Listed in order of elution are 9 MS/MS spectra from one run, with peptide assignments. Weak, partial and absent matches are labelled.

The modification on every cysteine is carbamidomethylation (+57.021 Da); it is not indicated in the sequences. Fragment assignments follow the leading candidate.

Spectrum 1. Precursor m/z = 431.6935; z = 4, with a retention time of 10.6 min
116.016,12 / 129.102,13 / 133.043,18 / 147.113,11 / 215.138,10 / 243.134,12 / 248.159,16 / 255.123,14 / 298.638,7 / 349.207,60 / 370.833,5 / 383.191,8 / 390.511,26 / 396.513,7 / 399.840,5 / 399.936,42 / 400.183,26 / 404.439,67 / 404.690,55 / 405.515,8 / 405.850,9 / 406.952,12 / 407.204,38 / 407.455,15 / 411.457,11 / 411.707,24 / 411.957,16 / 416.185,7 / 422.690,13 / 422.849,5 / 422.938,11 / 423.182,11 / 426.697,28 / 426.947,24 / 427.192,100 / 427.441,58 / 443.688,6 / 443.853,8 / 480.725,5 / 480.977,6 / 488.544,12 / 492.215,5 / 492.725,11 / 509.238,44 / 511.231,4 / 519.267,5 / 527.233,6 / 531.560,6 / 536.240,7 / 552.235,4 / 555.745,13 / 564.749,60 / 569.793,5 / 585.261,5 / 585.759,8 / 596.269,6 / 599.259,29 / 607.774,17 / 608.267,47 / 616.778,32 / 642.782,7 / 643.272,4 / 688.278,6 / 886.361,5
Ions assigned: y1 147.113 | y2 248.159 | y3 349.207 | y4 509.238 | y4^2 255.123 | y5 596.269 | y5^2 298.638 | b2 243.134 | b8^2 492.725 | b9^2 536.240 | b10^2 564.749 | b11^2 608.267 | b11^3 405.850 | b12^2 688.278 | y1-H2O 129.102 | y4-NH3 492.215 | b9-H2O^2 527.233 | b10-H2O^2 555.745 | b11-H2O^2 599.259 | a2 215.138 | precursor-H2O^4 427.192 | precursor-NH3^4 427.441 | imm. C(cam) 133.043
Assignment: LECKCHGVSGSCTTK
Chance of being right: 99%
Elemental formula: C67H114N22O25S3; Calculated monoisotopic mass: 1722.7488 Da; Backbone bonds with an ion: 8 of 14

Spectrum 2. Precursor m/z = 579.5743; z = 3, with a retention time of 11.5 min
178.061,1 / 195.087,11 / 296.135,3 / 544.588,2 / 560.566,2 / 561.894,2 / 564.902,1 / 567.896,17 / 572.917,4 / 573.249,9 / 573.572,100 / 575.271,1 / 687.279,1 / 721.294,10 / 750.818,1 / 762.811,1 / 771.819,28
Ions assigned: y12^2 721.294 | y13^2 771.819 | y14^3 560.566 | b2 195.087 | b3 296.135 | b12^2 687.279 | y13-H2O^2 762.811 | precursor-H2O^3 573.572
Assignment: GHTGERPYECGECGK
Chance of being right: 60%
Could also be: another sequence or form, probability 40%

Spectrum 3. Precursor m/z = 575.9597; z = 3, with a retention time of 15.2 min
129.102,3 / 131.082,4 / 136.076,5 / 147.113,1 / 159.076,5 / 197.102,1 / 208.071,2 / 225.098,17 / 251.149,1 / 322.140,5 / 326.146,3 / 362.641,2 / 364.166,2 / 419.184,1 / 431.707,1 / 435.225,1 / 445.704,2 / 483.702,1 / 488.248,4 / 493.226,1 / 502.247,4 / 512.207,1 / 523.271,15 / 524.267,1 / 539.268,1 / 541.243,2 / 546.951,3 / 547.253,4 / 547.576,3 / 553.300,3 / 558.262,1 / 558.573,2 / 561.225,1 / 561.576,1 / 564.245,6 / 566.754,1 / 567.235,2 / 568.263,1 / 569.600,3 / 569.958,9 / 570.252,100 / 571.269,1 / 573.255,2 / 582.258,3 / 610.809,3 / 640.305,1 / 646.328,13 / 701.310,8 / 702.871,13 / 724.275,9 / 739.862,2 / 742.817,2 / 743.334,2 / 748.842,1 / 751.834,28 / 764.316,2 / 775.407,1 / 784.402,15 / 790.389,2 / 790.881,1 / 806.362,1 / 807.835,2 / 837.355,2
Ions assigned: y1 147.113 | y9^2 553.300 | y10^2 610.809 | y11^2 646.328 | y12^2 702.871 | y13^2 784.402 | y13^3 523.271 | y14^3 546.951 | b2 159.076 | b3 322.140 | b4 435.225 | b14^2 790.389 | y1-H2O 129.102 | b5-H2O 488.248 | a2 131.082 | precursor-H2O^3 569.958 | imm. Y 136.076
Assignment: SAYLADHQRIHTGEK
Chance of being right: 90%
Elemental formula: C74H116N24O24; Calculated monoisotopic mass: 1724.8594 Da; Backbone bonds with an ion: 7 of 14

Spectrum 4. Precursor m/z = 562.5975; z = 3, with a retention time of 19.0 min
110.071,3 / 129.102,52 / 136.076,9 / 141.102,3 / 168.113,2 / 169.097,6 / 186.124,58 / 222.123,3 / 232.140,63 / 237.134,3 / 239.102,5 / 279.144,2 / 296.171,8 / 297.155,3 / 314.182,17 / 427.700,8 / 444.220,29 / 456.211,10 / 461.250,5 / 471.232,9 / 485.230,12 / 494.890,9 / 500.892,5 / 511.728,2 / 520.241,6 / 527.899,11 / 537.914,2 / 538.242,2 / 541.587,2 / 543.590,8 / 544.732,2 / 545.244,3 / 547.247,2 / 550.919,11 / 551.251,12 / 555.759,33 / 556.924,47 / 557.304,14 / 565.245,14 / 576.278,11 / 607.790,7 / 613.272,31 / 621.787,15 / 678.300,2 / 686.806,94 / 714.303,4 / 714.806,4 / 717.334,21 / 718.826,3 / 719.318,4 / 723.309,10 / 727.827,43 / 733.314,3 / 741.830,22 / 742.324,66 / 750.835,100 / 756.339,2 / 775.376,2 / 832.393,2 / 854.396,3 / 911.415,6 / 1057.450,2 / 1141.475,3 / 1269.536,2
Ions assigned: y2 232.140 | y4 444.220 | y5 557.304 | y6 717.334 | y7 854.396 | y7^2 427.700 | y8 911.415 | y8^2 456.211 | y9^2 520.241 | y10^2 555.759 | y11^2 613.272 | y12^2 686.806 | y13^2 750.835 | y13^3 500.892 | y14^3 543.590 | b2 186.124 | b3 314.182 | b4 461.250 | b5 576.278 | b7 775.376 | b8 832.393 | b9^2 485.230 | b10^2 565.245 | b11^2 621.787 | b13^2 727.827 | b14^2 756.339 | y9-NH3^2 511.728 | y10-NH3^2 547.247 | y13-H2O^2 741.830 | y13-NH3^2 742.324 | b2-H2O 168.113 | b2-NH3 169.097 | b3-H2O 296.171 | b3-NH3 297.155 | b4-H2O^2 222.123 | b13-H2O^2 718.826 | b13-NH3^2 719.318 | precursor-NH3^3 556.924 | imm. H 110.071
Assignment: GKQFDAQGHCLPDGR
Chance of being right: 99%
Elemental formula: C70H108N24O23S; Calculated monoisotopic mass: 1684.7740 Da; Backbone bonds with an ion: 13 of 14

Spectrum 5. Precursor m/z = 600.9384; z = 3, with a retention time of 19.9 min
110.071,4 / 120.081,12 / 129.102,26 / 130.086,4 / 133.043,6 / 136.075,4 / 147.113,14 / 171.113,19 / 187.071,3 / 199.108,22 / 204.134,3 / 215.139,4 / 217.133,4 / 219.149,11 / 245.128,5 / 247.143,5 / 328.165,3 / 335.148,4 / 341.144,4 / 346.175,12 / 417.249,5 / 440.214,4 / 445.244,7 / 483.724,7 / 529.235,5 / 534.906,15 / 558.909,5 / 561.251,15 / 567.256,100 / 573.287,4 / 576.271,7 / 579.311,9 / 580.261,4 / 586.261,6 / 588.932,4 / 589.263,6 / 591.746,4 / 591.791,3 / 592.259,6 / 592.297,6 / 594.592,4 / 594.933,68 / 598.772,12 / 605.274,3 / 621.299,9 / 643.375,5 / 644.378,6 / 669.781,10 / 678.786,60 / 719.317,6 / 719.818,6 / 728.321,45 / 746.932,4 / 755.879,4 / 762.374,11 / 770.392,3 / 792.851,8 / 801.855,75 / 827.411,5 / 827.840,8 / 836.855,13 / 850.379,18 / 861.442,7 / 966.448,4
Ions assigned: y1 147.113 | y5 621.299 | y8 966.448 | y8^2 483.724 | y10^2 598.772 | y11^2 678.786 | y12^2 728.321 | y13^2 801.855 | y13^3 534.906 | y14^2 850.379 | y14^3 567.256 | b2 199.108 | b3 346.175 | b4 445.244 | b5 605.274 | y1-H2O 129.102 | y1-NH3 130.086 | y11-H2O^2 669.781 | y12-H2O^2 719.317 | y13-H2O^2 792.851 | b3-H2O 328.165 | a2 171.113 | a4 417.249 | precursor-H2O^3 594.933 | int(PF-CO) 217.133 | int(FV-CO) 219.149 | int(PF) 245.128 | int(FV) 247.143 | imm. H 110.071 | imm. F 120.081 | imm. C(cam) 133.043 | imm. Y 136.075 | y12-H2O^2 M+1 719.818
Assignment: TPFVCTECGKSYSHK
Chance of being right: 99%
Elemental formula: C77H117N21O25S2; Calculated monoisotopic mass: 1799.7971 Da; Backbone bonds with an ion: 8 of 14

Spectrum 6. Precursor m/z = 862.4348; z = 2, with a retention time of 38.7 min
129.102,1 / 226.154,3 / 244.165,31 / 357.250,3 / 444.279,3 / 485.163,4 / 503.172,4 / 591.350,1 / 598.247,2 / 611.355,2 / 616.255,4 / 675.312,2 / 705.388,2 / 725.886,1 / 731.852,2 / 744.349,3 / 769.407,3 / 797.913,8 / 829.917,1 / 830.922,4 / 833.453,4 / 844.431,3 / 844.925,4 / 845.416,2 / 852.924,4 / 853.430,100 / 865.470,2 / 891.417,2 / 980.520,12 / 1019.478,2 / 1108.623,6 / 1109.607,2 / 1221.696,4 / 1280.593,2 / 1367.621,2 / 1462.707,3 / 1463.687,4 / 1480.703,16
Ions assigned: y2 244.165 | y3 357.250 | y4 444.279 | y5 591.350 | y6 705.388 | y7 833.453 | y8 980.520 | y9 1108.623 | y10 1221.696 | y10^2 611.355 | y12^2 725.886 | y13^2 769.407 | y14^2 797.913 | b5 503.172 | b6 616.255 | b7 744.349 | b8 891.417 | b9 1019.478 | b11 1280.593 | b12 1367.621 | b13 1480.703 | y1-H2O 129.102 | y2-H2O 226.154 | b5-H2O 485.163 | b6-H2O 598.247 | b12-H2O^2 675.312 | b13-H2O 1462.707 | b13-NH3 1463.687 | b13-H2O^2 731.852 | precursor-H2O^2 853.430
Assignment: EGSNDLKFQNFSLPK
Chance of being right: 99%
Elemental formula: C77H118N20O25; Calculated monoisotopic mass: 1722.8577 Da; Backbone bonds with an ion: 12 of 14

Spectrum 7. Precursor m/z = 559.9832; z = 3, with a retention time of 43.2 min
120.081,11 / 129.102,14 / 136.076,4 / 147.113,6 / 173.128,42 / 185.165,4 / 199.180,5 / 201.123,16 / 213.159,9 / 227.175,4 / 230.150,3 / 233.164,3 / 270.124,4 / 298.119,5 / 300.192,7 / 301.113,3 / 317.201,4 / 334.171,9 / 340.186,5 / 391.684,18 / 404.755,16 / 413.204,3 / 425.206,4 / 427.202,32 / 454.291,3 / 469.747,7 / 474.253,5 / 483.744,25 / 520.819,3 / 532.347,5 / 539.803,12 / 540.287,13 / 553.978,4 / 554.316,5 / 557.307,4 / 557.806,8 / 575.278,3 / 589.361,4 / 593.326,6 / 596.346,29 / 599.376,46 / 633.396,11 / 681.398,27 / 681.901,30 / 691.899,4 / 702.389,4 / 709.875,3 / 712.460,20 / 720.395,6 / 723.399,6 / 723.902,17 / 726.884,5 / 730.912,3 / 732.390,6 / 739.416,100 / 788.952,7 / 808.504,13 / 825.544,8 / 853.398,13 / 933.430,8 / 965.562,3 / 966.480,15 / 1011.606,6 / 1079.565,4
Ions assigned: y1 147.113 | y8 965.562 | y10^2 589.361 | y12^2 681.901 | y13^2 739.416 | y14^2 788.952 | b2 201.123 | y1-H2O 129.102 | y13-NH3^2 730.912 | b11-NH3^2 593.326 | a2 173.128 | precursor-H2O^3 553.978 | precursor-NH3^3 554.316 | int(DGQ) 301.113 | imm. F 120.081
Assignment: TVDGQIVFKLTISEK
Chance of being right: 90%
Elemental formula: C76H128N18O24; Calculated monoisotopic mass: 1676.9349 Da; Backbone bonds with an ion: 6 of 14

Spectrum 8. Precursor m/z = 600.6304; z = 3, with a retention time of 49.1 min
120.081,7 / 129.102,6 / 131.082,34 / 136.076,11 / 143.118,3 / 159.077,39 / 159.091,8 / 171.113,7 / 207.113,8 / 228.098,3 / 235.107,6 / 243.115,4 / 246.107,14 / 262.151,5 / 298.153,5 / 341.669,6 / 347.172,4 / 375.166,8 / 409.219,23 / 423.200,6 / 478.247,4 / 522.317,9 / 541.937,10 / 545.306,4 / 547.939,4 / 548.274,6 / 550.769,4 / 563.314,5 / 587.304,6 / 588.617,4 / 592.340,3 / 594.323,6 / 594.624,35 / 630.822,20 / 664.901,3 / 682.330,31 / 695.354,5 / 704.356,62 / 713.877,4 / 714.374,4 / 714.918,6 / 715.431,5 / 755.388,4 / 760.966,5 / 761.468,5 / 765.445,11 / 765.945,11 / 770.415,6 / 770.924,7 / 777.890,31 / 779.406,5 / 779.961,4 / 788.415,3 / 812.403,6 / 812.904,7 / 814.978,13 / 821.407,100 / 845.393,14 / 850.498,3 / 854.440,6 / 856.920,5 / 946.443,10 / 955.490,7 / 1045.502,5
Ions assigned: y2 262.151 | y3 409.219 | y4^2 298.153 | y5 682.330 | y5^2 341.669 | y6 845.393 | y6^2 423.200 | y7 946.443 | y8 1045.502 | y9^2 587.304 | y10^2 630.822 | y11^2 704.356 | y12^2 777.890 | y13^2 821.407 | y13^3 547.939 | y14^2 856.920 | b2 159.077 | b3 246.107 | b8 854.440 | b9 955.490 | b9^2 478.247 | y11-H2O^2 695.354 | y13-H2O^2 812.403 | b3-H2O 228.098 | b4-H2O 375.166 | b10-H2O^2 550.769 | a2 131.082 | precursor-H2O^3 594.624 | int(SF-CO) 207.113 | int(SF) 235.107 | imm. F 120.081 | imm. Y 136.076 | imm. W 159.091 | y13^3 M+1 548.274 | y13-H2O^2 M+1 812.904
Assignment: SASFFSKVTYSWFSR
Chance of being right: 99%
Elemental formula: C86H118N20O23; Calculated monoisotopic mass: 1798.8679 Da; Backbone bonds with an ion: 13 of 14

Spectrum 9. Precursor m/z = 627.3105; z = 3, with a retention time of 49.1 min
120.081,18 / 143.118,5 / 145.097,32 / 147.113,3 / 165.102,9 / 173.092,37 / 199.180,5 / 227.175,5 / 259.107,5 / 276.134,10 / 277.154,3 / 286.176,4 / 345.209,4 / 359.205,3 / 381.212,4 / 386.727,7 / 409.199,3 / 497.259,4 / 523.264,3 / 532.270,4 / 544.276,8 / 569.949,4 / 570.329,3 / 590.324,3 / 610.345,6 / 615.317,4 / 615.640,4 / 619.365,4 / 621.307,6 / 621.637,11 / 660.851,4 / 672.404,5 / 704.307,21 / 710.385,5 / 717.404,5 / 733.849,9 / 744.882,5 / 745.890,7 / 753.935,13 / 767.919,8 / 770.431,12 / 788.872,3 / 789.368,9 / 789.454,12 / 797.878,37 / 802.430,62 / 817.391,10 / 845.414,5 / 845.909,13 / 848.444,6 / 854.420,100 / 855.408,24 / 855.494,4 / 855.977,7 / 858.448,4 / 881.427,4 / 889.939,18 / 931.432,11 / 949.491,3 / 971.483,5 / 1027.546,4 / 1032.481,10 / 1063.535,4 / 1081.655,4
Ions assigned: y1 147.113 | y3 381.212 | y4 544.276 | y5 704.307 | y6 817.391 | y6^2 409.199 | y7 931.432 | y8 1032.481 | y11^2 733.849 | y12^2 797.878 | y13^2 854.420 | y13^3 569.949 | y14^2 889.939 | b2 173.092 | b3 286.176 | b6 717.404 | b6^2 359.205 | b7 848.444 | b8 949.491 | b9 1063.535 | b9^2 532.270 | y2-NH3 277.154 | y12-H2O^2 788.872 | y12-NH3^2 789.368 | y13-H2O^2 845.414 | y13-NH3^2 845.909 | y14-NH3^2 881.427 | b9-H2O^2 523.264 | a2 145.097 | precursor-H2O^3 621.307 | precursor-NH3^3 621.637 | imm. F 120.081
Assignment: TALQRFMTNLCYSFK
Chance of being right: 99%
Elemental formula: C84H130N22O23S2; Calculated monoisotopic mass: 1878.9121 Da; Backbone bonds with an ion: 12 of 14

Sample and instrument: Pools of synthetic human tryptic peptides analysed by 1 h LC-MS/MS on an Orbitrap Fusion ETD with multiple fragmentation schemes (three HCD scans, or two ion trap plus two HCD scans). Sample conditions: run type: standard. Fragmented using HCD. Origin: chemical peptide synthesis.